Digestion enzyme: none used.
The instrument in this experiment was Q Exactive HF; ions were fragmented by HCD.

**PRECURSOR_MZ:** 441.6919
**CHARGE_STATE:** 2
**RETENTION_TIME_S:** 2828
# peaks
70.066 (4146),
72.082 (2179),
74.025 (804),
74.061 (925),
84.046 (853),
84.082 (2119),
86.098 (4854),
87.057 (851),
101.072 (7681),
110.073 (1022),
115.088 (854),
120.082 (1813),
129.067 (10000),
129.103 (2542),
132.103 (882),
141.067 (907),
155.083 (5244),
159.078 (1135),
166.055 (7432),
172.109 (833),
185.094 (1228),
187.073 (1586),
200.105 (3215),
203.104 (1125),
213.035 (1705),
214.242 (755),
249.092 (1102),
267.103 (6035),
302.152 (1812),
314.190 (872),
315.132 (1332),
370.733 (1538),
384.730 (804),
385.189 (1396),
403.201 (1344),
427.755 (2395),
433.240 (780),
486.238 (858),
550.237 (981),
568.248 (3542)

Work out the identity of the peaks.
70.066 is imm. P; 74.061 is imm. T; 101.072 is a2; 120.082 is imm. F; 129.067 is b2; 155.083 is int PG; 159.078 is int AD-CO; 166.055 is y1; 172.109 is a3; 187.073 is int AD; 200.105 is b3; 203.104 is y2-CH4SO; 249.092 is y2-H2O; 267.103 is y2; 302.152 is int PGF; 315.132 is b4; 403.201 is int PGFT; 550.237 is y5-H2O; 568.248 is y5

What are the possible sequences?
GAADPGFTM(+15.99)
How sure: very high, 99%

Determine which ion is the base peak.
m/z 129.067 is assigned as b2, that is, the first 2 residues (GA), charge 1+.

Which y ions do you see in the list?
y1, y2 and y5.